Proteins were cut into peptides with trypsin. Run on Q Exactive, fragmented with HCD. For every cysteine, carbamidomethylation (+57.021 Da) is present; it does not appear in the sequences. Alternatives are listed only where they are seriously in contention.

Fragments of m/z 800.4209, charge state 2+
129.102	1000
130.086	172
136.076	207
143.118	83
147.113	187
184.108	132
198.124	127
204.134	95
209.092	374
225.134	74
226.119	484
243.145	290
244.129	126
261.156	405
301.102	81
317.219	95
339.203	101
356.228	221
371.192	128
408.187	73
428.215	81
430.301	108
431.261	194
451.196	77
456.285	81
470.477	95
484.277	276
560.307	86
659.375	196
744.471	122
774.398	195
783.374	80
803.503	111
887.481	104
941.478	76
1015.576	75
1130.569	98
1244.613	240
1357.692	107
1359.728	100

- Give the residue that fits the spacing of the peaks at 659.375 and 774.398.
  The match is aspartate (D): gap 115.023, residue mass 115.027.

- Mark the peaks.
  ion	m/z
y(1) +K	147.113
y(2) +N	261.156
y(4) +GI	431.261
y(5) +E	560.307
y(6) +V	659.375
y(7) +D	774.398
y(8) +L	887.481
y(11) +DNQ	1244.613
y(12) +I	1357.692
b(2) +NK	243.145
b(3) +I	356.228
b(8)	941.478
y(1)-H2O	129.102
y(1)-NH3	130.086
y(2)-NH3	244.129
b(2)-H2O	225.134
b(2)-NH3	226.119
b(3)-NH3	339.203

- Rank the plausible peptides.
  * NKIDNQLDVEGINK (very high, 99%)

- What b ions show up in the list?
  b2, b3 and b8.

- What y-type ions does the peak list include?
  y1, y2, y4, y5, y6, y7, y8, y11 and y12.